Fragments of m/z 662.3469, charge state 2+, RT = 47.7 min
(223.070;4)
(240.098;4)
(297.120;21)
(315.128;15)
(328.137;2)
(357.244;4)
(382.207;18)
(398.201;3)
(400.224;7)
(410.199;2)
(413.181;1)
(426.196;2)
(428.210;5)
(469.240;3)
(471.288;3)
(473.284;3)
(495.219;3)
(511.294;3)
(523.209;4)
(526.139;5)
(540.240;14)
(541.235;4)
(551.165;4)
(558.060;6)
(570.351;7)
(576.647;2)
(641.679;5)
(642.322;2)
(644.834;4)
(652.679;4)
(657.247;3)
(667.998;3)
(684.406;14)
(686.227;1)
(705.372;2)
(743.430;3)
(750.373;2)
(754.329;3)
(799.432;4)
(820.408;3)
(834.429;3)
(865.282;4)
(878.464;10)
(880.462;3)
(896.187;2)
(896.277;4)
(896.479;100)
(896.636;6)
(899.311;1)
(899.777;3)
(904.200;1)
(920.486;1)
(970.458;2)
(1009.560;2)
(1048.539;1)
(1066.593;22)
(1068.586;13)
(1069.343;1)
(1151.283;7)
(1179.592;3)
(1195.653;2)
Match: EQGLPDNVNPLK, probability 0.99
PTMs: none
Calculated mass: 1322.6830 Da
Precursor error: -2.9 ppm
Explained intensity: 61%
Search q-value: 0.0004
Fragment assignments: y8 (896.479); y10 (1066.593); b3-H2O (297.120); b3 (315.128); internal PDNVN (540.240); y6 (684.406); y8-H2O (878.464); y5 (570.351); y7++ (400.224); b4 (428.210); b2-H2O (240.098); y3 (357.244); y7 (799.432); y4 (471.288); b7 (754.329); b4-H2O (410.199); y9 (1009.560); internal PDNV (426.196)

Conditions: Digest: trypsin. The spectra were recorded on timsTOF Pro.